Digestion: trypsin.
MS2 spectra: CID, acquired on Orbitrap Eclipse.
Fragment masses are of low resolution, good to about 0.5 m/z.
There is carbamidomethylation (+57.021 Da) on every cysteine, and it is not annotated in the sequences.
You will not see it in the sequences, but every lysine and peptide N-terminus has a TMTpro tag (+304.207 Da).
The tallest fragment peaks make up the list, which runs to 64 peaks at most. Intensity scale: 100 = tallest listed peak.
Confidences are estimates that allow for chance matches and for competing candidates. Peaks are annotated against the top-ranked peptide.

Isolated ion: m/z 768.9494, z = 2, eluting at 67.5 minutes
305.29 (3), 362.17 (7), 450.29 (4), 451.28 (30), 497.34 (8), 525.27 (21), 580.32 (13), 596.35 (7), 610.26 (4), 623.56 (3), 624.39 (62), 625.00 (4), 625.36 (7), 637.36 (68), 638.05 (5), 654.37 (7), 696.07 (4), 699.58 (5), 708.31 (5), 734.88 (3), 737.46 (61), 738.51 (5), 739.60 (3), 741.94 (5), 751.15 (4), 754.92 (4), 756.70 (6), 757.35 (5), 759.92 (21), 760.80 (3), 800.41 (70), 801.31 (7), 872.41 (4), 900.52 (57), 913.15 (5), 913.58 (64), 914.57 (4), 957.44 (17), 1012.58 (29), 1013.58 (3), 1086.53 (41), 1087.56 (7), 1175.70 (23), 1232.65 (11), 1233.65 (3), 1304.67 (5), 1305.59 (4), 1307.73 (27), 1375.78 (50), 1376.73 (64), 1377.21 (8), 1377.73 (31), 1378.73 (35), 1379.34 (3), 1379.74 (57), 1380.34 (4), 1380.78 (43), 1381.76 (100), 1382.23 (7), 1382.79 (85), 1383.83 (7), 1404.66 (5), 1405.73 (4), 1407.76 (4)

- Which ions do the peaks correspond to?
  y1+ +K = 451.28, y2+ +E = 580.32, y3+ +G = 637.36, y4+ +Y = 800.41, y5+ +L = 913.58, y6+ +V = 1012.58, y7+ +Y = 1175.70, b1+ +G = 362.17, b2+ +Y = 525.27, b3+ +V = 624.39, b4+ +L = 737.46, b5+ +Y = 900.52, b6+ +G = 957.44, b7+ +E = 1086.53, a2+ = 497.34, a3+ = 596.35, p-H2O++ = 759.92, b4+ isotope = 738.51, y4+ isotope = 801.31, y5+ isotope = 914.57, y6+ isotope = 1013.58, b7+ isotope = 1087.56

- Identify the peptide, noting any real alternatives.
  GYVLYGEK 0.99